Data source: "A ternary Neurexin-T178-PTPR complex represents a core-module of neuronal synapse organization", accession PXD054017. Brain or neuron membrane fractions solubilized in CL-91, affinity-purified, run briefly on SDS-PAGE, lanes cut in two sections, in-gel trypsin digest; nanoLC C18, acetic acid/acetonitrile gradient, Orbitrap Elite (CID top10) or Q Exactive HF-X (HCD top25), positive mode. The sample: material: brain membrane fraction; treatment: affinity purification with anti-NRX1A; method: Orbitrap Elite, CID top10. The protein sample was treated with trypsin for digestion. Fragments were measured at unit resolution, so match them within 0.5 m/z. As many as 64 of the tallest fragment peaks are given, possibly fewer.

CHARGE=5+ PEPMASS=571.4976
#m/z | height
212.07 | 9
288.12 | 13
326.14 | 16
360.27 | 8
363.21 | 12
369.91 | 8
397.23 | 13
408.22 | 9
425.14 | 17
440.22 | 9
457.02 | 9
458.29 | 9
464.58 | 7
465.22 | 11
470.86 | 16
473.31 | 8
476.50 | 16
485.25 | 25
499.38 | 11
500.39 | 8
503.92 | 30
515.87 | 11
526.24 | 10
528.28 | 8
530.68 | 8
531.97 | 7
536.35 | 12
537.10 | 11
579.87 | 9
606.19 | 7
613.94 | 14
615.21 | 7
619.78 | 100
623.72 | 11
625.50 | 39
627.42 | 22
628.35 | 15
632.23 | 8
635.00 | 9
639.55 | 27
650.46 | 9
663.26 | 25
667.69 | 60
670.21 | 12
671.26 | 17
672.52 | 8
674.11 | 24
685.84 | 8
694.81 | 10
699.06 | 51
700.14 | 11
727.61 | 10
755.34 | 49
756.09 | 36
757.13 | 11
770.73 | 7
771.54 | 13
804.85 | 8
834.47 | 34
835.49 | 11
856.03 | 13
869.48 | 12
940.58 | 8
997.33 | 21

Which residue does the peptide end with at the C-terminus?
Arginine, R.

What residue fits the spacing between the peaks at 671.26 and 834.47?
The match is tyrosine (Y): gap 163.21, residue mass 163.06.

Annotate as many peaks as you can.
288.12 (y2), 627.42 (y5), 940.58 (y8), 470.86 (y8++), 528.28 (y9++), 625.50 (y11++), 699.06 (y12++), 804.85 (y14++), 537.10 (y14+++), 619.78 (y16+++), 674.11 (y17+++), 671.26 (b6), 834.47 (b7), 997.33 (b8), 499.38 (b8++), 526.24 (b5-NH3), 755.34 (y6 or y13++), 835.49 (b7 iso1)

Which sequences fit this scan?
DALDKQYYFTVLFGHDGQKPLELR (very strong)